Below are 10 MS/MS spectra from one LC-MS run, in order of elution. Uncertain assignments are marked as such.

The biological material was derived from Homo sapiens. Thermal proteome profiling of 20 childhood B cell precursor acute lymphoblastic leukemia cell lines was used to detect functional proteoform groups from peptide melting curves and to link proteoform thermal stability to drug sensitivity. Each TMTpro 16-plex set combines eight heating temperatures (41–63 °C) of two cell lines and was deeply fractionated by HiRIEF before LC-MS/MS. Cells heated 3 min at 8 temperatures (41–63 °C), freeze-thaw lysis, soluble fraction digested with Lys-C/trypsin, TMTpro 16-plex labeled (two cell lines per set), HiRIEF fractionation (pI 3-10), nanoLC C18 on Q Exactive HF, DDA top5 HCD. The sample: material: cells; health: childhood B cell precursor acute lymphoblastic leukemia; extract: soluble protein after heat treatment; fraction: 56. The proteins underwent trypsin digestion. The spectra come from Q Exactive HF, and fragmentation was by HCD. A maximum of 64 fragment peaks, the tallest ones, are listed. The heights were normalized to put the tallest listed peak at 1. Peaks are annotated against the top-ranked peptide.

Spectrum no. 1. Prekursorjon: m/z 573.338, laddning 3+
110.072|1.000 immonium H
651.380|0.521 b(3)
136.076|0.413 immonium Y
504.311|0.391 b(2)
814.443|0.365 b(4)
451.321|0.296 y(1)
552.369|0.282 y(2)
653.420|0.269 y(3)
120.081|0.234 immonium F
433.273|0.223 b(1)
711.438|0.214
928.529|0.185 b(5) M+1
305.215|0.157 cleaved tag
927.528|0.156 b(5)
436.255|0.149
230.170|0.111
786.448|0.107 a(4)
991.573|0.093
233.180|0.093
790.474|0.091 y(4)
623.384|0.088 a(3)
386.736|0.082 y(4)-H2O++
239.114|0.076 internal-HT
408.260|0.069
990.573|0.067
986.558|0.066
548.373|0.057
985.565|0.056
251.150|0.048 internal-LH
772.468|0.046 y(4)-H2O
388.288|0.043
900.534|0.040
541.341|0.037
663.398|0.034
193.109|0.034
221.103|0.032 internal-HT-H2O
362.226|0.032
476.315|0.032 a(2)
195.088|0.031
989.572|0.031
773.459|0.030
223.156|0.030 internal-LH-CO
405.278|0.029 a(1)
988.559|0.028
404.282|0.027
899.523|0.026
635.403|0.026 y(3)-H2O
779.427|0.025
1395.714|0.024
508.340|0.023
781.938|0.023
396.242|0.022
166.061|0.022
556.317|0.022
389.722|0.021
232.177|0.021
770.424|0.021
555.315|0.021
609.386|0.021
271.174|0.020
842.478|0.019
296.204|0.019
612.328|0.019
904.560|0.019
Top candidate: [TMTpro]-QAFYLHTTK[TMTpro] via the M+1 peak
How sure: 0.99
Could also be: none
PTMs: a TMTpro tag on the N-terminus and a TMTpro tag on K9
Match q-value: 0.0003
Taxon: Homo sapiens

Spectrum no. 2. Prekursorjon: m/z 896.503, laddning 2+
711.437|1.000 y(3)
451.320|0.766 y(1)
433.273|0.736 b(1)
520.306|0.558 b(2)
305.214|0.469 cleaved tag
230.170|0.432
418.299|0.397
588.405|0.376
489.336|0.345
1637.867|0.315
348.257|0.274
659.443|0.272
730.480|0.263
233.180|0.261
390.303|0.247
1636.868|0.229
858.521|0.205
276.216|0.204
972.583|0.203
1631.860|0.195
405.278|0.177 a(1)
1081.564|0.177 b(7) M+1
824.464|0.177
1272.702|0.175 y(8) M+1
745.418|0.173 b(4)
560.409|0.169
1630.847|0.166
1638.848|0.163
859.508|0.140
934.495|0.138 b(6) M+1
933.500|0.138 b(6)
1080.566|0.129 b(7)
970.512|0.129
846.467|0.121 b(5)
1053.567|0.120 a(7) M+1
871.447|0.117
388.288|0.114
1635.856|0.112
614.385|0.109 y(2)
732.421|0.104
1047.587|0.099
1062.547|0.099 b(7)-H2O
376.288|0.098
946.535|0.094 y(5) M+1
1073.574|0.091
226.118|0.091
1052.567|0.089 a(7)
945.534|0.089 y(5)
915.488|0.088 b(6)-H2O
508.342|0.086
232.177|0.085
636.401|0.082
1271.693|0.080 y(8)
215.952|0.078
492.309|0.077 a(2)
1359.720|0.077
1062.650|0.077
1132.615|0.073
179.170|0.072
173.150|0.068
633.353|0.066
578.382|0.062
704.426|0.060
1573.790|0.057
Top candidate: [TMTpro]-QSPQTSFPYK[TMTpro] via the M+1 peak
How sure: 0.99
Could also be: none
PTMs: a TMTpro tag on the N-terminus and a TMTpro tag on K10
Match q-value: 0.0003
Taxon: Homo sapiens

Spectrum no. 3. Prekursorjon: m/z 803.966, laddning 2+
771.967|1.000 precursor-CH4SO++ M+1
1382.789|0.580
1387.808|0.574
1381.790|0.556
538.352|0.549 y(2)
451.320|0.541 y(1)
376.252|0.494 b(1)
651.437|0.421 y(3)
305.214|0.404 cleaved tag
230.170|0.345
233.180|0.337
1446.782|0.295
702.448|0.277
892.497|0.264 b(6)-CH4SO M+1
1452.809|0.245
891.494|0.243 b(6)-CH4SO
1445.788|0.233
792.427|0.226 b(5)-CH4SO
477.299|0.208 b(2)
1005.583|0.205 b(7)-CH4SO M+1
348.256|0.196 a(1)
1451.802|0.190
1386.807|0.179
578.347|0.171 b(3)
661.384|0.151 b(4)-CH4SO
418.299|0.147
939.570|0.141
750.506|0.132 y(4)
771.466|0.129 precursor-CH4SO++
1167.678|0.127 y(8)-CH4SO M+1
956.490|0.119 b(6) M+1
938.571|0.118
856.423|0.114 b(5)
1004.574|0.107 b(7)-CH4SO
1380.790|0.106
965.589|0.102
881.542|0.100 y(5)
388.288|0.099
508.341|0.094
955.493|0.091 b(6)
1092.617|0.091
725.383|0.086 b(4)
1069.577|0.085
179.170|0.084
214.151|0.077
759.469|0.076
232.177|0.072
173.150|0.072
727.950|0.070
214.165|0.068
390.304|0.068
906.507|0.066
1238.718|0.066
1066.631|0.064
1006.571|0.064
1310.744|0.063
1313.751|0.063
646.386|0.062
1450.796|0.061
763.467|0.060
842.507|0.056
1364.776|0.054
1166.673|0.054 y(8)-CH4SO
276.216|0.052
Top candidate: [TMTpro]-ATTM[Oxidation]MVLSK[TMTpro] via the M+1 peak
How sure: 0.99
Could also be: none
PTMs: a TMTpro tag on the N-terminus, oxidation on M4 and a TMTpro tag on K9
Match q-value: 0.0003
Taxon: Homo sapiens

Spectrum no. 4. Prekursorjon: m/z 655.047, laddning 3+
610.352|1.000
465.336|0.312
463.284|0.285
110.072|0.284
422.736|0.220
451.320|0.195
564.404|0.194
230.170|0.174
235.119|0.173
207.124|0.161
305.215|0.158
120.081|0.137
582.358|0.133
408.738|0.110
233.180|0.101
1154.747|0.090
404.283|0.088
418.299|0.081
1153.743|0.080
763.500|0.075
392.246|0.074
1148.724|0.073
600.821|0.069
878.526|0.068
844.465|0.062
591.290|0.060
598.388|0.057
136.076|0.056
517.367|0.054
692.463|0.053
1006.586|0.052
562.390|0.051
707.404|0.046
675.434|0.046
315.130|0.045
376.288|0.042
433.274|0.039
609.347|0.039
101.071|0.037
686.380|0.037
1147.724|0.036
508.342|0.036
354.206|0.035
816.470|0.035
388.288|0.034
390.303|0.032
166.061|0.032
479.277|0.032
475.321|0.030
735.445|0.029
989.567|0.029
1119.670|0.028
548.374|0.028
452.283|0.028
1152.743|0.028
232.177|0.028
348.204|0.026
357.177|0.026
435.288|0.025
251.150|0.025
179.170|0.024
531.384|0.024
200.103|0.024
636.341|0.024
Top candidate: no confident match

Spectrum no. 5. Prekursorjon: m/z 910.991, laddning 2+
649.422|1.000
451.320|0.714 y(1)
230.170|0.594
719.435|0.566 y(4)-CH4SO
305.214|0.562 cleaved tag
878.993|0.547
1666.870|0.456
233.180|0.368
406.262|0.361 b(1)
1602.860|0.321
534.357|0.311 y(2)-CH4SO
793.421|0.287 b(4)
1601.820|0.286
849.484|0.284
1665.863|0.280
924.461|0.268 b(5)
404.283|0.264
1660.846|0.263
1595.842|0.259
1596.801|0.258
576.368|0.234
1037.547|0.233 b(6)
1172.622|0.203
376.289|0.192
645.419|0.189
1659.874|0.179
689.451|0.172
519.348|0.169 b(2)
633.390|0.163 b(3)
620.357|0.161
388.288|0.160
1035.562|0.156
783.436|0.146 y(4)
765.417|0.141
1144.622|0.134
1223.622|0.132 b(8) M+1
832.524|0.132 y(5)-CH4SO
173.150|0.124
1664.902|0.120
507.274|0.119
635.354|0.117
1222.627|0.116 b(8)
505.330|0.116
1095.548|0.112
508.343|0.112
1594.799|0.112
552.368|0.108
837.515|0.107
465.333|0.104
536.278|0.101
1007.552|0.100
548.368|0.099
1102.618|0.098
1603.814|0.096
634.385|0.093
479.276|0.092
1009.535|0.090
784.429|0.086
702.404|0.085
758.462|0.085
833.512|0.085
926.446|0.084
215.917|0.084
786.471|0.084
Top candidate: [TMTpro]-TLNC[Carbamidomethyl]MIGQM[Oxidation]K[TMTpro] via the M+1 peak
How sure: 0.99
Could also be: none
PTMs: a TMTpro tag on the N-terminus, carbamidomethylation on C4, oxidation on M9 and a TMTpro tag on K10
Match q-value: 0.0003
Taxon: Homo sapiens

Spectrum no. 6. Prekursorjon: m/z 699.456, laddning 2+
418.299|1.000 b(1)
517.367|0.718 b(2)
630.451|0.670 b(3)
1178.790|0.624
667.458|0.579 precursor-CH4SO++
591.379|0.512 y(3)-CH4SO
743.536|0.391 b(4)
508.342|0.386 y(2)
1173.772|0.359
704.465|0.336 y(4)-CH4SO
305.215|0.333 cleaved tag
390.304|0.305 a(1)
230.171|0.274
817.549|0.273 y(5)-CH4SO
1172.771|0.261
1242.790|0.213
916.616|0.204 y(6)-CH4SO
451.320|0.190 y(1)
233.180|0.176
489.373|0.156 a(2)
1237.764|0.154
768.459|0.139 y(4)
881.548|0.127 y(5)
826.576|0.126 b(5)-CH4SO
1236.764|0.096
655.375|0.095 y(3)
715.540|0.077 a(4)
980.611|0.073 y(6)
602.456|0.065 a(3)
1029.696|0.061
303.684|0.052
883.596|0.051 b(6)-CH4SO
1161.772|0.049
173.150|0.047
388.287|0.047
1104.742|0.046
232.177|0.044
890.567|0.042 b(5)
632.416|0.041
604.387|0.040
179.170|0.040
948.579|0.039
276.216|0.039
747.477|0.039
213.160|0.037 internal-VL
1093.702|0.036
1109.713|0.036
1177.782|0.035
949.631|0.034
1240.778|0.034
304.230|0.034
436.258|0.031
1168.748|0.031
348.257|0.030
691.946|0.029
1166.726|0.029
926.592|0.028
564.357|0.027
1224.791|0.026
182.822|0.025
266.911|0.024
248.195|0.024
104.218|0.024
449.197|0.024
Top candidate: [TMTpro]-LVLLM[Oxidation]GK[TMTpro]
How sure: 0.99
Could also be: none
PTMs: a TMTpro tag on the N-terminus, oxidation on M5 and a TMTpro tag on K7
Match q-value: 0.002
Taxon: Homo sapiens
Peptide ends: one end was not made by the enzyme

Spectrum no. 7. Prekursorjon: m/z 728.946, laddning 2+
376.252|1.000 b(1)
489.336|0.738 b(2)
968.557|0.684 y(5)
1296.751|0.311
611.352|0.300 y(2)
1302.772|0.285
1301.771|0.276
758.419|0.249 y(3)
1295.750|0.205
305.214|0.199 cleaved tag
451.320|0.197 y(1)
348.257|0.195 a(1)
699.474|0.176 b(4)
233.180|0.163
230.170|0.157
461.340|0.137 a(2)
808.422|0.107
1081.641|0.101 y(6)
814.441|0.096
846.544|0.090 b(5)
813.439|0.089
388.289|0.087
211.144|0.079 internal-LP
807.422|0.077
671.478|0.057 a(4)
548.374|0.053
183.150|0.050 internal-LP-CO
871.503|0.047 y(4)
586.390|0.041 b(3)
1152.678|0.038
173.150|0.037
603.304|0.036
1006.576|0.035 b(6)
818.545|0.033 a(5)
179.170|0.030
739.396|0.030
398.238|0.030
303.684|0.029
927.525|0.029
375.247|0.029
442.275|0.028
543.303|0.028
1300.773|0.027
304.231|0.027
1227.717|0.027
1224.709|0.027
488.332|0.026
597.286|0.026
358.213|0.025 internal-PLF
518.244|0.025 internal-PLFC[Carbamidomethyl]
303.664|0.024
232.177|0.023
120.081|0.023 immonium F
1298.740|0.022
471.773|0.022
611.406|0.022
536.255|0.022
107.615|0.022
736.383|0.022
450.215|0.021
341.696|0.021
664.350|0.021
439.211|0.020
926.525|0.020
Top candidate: [TMTpro]-ALPLFC[Carbamidomethyl]K[TMTpro]
How sure: 0.99
Could also be: none
PTMs: a TMTpro tag on the N-terminus, carbamidomethylation on C6 and a TMTpro tag on K7
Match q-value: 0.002
Taxon: Homo sapiens
Peptide ends: one end was not made by the enzyme

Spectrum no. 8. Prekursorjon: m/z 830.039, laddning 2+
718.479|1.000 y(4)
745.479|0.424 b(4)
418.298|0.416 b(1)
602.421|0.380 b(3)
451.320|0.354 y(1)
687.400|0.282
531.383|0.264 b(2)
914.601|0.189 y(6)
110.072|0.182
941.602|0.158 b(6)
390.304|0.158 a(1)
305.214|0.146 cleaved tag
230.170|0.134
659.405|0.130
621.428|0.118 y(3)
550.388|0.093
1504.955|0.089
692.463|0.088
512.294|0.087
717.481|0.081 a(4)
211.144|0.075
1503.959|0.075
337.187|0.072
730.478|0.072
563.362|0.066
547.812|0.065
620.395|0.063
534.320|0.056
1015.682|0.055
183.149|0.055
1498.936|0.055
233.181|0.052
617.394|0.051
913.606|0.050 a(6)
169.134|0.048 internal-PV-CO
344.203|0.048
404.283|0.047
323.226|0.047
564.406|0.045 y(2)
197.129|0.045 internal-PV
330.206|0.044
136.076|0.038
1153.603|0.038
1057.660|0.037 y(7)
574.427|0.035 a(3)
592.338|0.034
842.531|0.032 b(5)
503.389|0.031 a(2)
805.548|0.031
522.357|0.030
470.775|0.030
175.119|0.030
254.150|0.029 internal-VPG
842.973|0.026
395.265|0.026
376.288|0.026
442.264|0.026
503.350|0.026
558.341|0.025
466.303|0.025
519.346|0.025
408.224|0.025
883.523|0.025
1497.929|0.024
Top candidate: [TMTpro]-LLAE[Methyl]PVPGIK[TMTpro]
How sure: 0.90
Could also be: none
PTMs: a TMTpro tag on the N-terminus, methylation on E4 and a TMTpro tag on K10
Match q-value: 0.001

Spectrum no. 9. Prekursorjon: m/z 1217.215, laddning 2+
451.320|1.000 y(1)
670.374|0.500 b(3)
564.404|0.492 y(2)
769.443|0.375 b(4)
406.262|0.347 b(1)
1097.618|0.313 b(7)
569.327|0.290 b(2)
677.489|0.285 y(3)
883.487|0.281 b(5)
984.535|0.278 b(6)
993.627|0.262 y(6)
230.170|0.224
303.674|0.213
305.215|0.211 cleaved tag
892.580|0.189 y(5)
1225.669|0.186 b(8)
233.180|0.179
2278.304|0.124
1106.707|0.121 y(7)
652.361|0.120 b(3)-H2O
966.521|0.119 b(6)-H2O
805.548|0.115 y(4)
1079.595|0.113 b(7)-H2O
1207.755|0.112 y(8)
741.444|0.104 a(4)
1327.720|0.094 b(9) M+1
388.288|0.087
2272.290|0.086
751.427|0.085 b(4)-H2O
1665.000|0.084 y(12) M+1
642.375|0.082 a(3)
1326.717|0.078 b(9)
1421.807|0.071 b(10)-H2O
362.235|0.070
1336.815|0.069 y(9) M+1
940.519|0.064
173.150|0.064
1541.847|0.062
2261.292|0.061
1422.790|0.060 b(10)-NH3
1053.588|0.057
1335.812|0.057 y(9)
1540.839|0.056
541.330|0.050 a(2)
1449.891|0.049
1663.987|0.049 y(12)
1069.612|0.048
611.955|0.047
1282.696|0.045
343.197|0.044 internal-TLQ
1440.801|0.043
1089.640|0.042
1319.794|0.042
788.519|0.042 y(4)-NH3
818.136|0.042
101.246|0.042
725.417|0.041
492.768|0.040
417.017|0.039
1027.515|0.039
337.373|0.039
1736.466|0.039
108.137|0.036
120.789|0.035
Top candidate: [TMTpro]-TYTVNTLQTLTSQLLK[TMTpro] via the M+1 peak
How sure: 0.98
Could also be: none
PTMs: a TMTpro tag on the N-terminus and a TMTpro tag on K16
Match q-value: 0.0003
Taxon: Homo sapiens

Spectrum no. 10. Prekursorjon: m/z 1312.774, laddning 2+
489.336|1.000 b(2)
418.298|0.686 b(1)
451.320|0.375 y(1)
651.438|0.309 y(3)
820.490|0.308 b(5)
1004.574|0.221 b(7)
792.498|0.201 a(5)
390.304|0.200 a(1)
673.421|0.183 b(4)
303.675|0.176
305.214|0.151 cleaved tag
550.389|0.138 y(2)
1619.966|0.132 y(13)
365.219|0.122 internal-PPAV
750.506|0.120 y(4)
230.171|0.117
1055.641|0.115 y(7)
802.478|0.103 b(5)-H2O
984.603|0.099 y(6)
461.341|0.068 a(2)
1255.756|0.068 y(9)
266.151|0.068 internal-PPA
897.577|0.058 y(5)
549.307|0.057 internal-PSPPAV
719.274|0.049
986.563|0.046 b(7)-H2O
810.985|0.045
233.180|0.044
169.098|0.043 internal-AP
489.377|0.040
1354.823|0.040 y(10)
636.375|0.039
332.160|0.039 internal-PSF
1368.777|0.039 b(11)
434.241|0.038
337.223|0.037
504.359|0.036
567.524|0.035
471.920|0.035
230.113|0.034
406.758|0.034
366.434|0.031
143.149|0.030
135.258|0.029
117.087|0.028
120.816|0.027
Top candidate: [TMTpro]-LAPSFPSPPAVSIASFVTVK[TMTpro] via the M+1 peak
How sure: 0.99
Could also be: none
PTMs: a TMTpro tag on the N-terminus and a TMTpro tag on K20
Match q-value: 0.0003
Taxon: Homo sapiens